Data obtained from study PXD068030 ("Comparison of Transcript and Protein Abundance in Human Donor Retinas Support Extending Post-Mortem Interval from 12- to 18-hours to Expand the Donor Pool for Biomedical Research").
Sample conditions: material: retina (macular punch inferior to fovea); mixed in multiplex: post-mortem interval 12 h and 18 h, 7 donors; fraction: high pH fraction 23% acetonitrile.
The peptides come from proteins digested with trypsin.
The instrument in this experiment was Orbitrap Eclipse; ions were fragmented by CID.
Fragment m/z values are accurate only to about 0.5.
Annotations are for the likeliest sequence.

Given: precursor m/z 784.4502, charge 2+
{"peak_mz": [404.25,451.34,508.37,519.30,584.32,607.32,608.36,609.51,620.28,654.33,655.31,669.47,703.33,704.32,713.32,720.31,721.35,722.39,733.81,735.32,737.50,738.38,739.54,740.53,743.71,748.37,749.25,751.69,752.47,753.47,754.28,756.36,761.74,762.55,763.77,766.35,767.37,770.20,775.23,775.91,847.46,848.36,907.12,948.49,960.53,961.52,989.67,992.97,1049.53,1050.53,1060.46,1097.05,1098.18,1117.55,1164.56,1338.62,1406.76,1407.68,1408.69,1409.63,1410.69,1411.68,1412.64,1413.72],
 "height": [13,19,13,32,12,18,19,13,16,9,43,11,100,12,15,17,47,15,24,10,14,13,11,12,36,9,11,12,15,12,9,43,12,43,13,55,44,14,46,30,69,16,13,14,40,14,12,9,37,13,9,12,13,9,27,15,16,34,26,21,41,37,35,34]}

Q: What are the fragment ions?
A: y1 +K[+304.2071] at 451.34 | y2 +G at 508.37 | y5 +PNQ at 847.46 | y6 +T at 948.49 | y7 +T at 1049.53 | y8 +D at 1164.56 | b1 +[+304.2071]-V at 404.25 | b2 +D at 519.30 | b3 +T at 620.28 | b4 +T at 721.35 | b7 +PNQ at 1060.46 | b8 +G at 1117.55 | b4-H2O at 703.33 | parent-H2O^2+ at 775.23 | b4-H2O 13C at 704.32 | b4 13C at 722.39 | y5 13C at 848.36 | y7 13C at 1050.53

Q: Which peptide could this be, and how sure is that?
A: [+304.2071]-VDTTPNQGK[+304.2071]
P(correct): 0.99

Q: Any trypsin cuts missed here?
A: None present.

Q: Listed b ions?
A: b1, b2, b3, b4, b7 and b8.